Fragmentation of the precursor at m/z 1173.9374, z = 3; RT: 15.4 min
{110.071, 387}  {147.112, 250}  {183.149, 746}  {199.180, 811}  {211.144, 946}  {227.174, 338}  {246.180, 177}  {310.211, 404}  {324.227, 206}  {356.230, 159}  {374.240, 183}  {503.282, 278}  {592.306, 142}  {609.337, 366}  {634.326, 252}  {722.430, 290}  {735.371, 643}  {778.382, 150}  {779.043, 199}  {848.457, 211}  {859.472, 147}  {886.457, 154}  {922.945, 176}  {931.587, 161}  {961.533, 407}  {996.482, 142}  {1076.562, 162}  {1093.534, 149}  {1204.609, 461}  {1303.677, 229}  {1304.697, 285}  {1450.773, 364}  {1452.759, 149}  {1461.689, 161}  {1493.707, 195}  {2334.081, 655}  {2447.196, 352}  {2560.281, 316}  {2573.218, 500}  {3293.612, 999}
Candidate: IIPIVNGQIHSVC[Carbamidomethyl]SETPSHFVQDLLTMEQVK
Probability: 0.99
PTMs: carbamidomethylation on C13; Molecular formula: C155H251N41O48S2; Theoretical neutral mass: 3518.7902 Da; Error: +0.1 ppm; Explained intensity: 69%; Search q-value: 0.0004; Order not shown by the fragments: I4-T16, P17-H19
Peak labels:
110.071,imm. H
147.112,y1
183.149,int IP-CO
199.180,a2
211.144,int IP
227.174,b2
246.180,y2
310.211,int PIV
324.227,b3
356.230,y3-H2O
374.240,y3
503.282,y4
609.337,int PIVNGQ
634.326,y5
735.371,y6
848.457,y7
886.457,y15 2+
961.533,y8
1076.562,y9
1204.609,y10
1303.677,y11
1450.773,y12
3293.612,y29

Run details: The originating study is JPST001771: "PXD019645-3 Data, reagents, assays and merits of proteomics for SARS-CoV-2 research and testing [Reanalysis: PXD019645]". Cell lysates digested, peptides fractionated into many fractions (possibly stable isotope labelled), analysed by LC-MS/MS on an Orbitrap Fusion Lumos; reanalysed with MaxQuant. Recorded for this sample: material: cells. Protein cleavage by trypsin. Which instrument? Orbitrap Fusion Lumos.